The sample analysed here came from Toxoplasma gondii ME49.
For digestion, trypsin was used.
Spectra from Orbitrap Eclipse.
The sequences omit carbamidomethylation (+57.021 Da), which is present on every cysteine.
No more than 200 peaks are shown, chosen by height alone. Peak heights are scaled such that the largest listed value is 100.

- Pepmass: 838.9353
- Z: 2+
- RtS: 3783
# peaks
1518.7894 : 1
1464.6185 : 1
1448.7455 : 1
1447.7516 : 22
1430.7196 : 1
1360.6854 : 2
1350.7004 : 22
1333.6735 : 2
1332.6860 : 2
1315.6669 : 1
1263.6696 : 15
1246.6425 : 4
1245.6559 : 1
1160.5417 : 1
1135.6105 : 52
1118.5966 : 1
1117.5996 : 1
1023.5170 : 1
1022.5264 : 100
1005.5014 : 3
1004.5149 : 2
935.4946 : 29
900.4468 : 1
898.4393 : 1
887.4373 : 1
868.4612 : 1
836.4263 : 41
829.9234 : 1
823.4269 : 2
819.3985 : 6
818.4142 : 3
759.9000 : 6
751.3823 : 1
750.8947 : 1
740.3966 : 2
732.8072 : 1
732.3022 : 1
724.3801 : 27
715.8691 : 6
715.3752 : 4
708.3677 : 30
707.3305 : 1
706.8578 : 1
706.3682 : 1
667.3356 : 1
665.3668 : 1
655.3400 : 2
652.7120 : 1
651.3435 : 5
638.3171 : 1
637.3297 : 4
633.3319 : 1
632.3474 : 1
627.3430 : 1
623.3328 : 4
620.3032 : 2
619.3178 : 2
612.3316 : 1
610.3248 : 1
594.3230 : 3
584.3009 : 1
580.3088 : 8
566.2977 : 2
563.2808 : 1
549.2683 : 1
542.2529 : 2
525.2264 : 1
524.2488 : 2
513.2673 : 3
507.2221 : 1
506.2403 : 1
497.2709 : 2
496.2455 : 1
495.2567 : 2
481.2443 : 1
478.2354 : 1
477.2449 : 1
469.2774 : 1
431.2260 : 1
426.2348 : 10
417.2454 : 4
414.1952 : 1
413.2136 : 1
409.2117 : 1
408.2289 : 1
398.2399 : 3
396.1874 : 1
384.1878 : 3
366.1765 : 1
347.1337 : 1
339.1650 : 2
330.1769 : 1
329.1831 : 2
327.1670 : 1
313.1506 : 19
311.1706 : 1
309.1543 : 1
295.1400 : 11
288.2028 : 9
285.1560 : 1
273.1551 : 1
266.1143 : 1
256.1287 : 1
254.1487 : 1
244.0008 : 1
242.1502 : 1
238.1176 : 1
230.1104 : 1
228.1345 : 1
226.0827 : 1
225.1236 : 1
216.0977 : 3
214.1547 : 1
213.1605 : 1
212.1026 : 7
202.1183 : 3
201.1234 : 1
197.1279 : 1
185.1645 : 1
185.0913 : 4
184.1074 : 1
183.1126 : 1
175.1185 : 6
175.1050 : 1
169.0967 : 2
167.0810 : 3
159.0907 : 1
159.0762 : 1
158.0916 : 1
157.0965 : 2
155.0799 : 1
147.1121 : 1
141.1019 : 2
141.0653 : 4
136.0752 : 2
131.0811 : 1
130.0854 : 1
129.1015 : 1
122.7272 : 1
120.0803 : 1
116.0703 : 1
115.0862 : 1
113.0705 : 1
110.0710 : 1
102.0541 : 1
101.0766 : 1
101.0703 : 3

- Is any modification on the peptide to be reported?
  The answer is no.

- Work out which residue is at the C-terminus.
  Arginine (R)

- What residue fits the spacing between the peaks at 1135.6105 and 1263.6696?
  A difference of 128.0591 is observed; it matches glutamine (Q), residue mass 128.0586.

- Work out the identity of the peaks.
  - 101.0703: imm Q
- 102.0541: imm E
- 131.0811: a2
- 136.0752: imm Y
- 141.0653: b2-H2O
- 141.1019: internal AP-CO
- 157.0965: internal PS-CO
- 158.0916: y1-NH3
- 159.0762: b2
- 167.0810: internal PS-H2O
- 169.0967: internal AP
- 175.1185: y1
- 183.1126: internal LS-H2O
- 185.0913: internal PS
- 201.1234: internal LS
- 202.1183: a3
- 212.1026: b3-H2O
- 214.1547: internal QL-CO
- 216.0977: internal SQ
- 228.1345: internal VQ
- 230.1104: b3
- 238.1176: internal APS-H2O
- 242.1502: internal QL
- 256.1287: internal APS
- 285.1560: internal VQG
- 288.2028: y2
- 295.1400: internal PSQ-H2O
- 309.1543: b4-H2O
- 311.1706: internal SQL-H2O
- 313.1506: internal PSQ
- 327.1670: b4
- 329.1831: internal SQL
- 384.1878: internal APSQ
- 396.1874: b5-H2O
- 414.1952: b5
- 417.2454: y3
- 426.2348: internal PSQL
- 513.2673: internal PSQLS
- 524.2488: b6-H2O
- 525.2264: b6-NH3
- 542.2529: b6
- 563.2808: y4-NH3
- 580.3088: y4
- 612.3316: internal PSQLSV
- 623.3328: y11-H2O(2+)
- 627.3430: a7
- 633.3319: y5-H2O
- 637.3297: b7-H2O
- 638.3171: b7-NH3
- 651.3435: y5
- 655.3400: b7
- 667.3356: y12-NH3(2+)
- 708.3677: y6
- 715.3752: y13-H2O(2+)
- 715.8691: y13-NH3(2+)
- 724.3801: y13(2+)
- 750.8947: y14-H2O(2+)
- 751.3823: y14-NH3(2+)
- 759.9000: y14(2+)
- 818.4142: y7-H2O
- 819.3985: y7-NH3
- 823.4269: b9-H2O
- 829.9234: p-H2O(2+)
- 836.4263: y7
- 935.4946: y8
- 1004.5149: y9-H2O
- 1005.5014: y9-NH3
- 1022.5264: y9
- 1117.5996: y10-H2O
- 1118.5966: y10-H2O M+1
- 1135.6105: y10
- 1245.6559: y11-H2O
- 1246.6425: y11-NH3
- 1263.6696: y11
- 1332.6860: y12-H2O
- 1333.6735: y12-NH3
- 1350.7004: y12
- 1430.7196: y13-NH3
- 1447.7516: y13
- 1448.7455: y13 M+1
- 1518.7894: y14

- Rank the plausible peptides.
  GTAPSQLSVQGAYELR
Reliability: very strong, 99%

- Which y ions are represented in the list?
  y1, y2, y3, y4, y5, y6, y7, y8, y9, y10, y11, y12, y13 and y14.

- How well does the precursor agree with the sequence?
  The calculated m/z is 838.9338, so the error is +1.8 ppm.

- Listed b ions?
  b2, b3, b4, b5, b6 and b7.

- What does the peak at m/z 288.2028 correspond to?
  Ion y2 is the peak at m/z 288.2028: the last 2 residues (LR), charge 1+.